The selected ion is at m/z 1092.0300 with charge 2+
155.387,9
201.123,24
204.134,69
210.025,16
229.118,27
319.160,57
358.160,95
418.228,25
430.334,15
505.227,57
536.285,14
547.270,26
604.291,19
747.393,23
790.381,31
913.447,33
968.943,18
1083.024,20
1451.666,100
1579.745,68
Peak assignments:
* 201.12 = a2
* 204.13 = y2
* 229.12 = b2
* 319.16 = y3
* 358.16 = b3
* 418.23 = y4
* 505.23 = b4
* 547.27 = y5
* 604.29 = b5
* 747.39 = y7
* 790.38 = y14++
* 913.45 = y16++
* 1083.02 = precursor-H2O++
* 1451.67 = y13
* 1579.75 = y14
Match: DLEFVKGENQFETVEVDGK (0.99)
Modifications: none; Chemical formula: C96H147N23O35; Calculated monoisotopic mass: 2182.0430 Da; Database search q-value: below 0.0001; From protein: Elongation factor 2 (eef-2, P29691); Protein's organism: Caenorhabditis elegans; Observed mass: 2182.045 Da; Order taken from the database: D1-L2, G7-E12, T13-V14, G18-K19

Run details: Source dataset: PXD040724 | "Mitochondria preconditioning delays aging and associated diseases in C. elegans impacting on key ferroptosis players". Source organism: Caenorhabditis elegans. Experimental condition: material: whole worms; extract: tryptic digest of worm lysate. The proteins were cleaved with trypsin. Instrument = Q Exactive.